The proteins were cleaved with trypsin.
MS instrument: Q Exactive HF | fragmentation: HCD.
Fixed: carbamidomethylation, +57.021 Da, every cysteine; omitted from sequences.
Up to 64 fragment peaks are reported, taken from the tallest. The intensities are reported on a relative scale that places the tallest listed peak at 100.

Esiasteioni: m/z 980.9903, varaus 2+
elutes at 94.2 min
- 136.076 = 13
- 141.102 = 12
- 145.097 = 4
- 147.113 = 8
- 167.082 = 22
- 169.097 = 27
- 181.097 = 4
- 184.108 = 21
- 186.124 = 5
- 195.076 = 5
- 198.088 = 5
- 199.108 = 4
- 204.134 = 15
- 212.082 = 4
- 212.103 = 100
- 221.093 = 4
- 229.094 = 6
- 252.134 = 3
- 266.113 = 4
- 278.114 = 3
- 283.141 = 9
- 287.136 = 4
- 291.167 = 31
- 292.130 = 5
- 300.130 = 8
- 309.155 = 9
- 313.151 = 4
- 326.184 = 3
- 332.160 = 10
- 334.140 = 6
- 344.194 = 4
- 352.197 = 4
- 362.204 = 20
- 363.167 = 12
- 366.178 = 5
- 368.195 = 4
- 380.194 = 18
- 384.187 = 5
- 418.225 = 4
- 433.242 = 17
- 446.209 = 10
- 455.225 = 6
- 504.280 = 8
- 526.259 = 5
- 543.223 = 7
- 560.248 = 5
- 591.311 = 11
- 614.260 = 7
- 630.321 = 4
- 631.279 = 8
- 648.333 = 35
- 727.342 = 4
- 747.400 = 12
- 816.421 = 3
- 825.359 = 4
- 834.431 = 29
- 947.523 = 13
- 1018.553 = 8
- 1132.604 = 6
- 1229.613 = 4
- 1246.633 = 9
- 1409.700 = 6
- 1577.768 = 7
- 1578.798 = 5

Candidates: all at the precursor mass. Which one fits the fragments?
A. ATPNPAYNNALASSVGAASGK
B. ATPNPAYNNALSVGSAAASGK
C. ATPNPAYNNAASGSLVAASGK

Chosen: B (ATPNPAYNNALSVGSAAASGK).

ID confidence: confident
Labelled peaks:
ion	m/z
imm. Y	136.076
PA-CO internal	141.102
a2	145.097
y1	147.113
PA internal	169.097
TP-H2O internal	181.097
PN-CO internal	184.108
y2-H2O	186.124
TP internal	199.108
y2	204.134
PN internal	212.103
NN internal	229.094
b3-H2O	252.134
YN internal	278.114
NPA internal	283.141
GSAA internal	287.136
y3	291.167
NNA internal	300.130
PNP internal	309.155
TPN internal	313.151
PAY internal	332.160
y4-H2O	344.194
y4	362.204
b4-H2O	366.178
PNPA internal	380.194
b4	384.187
y5	433.242
y6	504.280
PAYNN internal	560.248
y7	591.311
y8-H2O	630.321
PAYNNA internal	631.279
y8	648.333
y9	747.400
y10-H2O	816.421
y10	834.431
y11	947.523
y12	1018.553
y13	1132.604
y14-NH3	1229.613
y14	1246.633
y15	1409.700